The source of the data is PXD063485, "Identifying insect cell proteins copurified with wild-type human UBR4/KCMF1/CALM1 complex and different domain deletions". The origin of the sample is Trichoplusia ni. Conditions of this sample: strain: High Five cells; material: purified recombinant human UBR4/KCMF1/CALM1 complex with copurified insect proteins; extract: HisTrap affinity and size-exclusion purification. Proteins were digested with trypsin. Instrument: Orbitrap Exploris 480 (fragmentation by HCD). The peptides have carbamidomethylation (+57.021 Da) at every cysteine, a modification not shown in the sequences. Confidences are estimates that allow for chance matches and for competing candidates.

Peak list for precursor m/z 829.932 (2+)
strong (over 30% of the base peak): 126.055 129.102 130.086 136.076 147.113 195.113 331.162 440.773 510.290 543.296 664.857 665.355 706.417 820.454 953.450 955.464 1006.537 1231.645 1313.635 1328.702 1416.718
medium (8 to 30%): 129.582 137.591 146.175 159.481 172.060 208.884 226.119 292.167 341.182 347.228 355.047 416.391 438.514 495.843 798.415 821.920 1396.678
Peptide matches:
1. KDSPPQWNPVYTVK, 99%
Modified residues: none | Calculated monoisotopic mass: 1657.8464 Da | Explained intensity: 66% | Backbone bonds with an ion: 8 of 13 | Organism: Trichoplusia ni | Precursor neutral mass: 1657.849 Da | Order not fixed by the main ion series: K1-S3, P5-Q6, P9-V10, T12-V13
Ions assigned: 147.113: y1 +K, 347.228: y3 +TV, 510.290: y4 +Y, 706.417: y6 +PV, 820.454: y7 +N, 1006.537: y8 +W, 1231.645: y10 +PQ, 1328.702: y11 +P, 664.857: y11²⁺, 331.162: b3 +KDS, 953.450: b8, 129.102: y1-H2O, 130.086: y1-NH3, 226.119: b2-H2O, 1396.678: b12-NH3, 195.113: internal PP, 136.076: imm(Y), 665.355: y11²⁺ M+1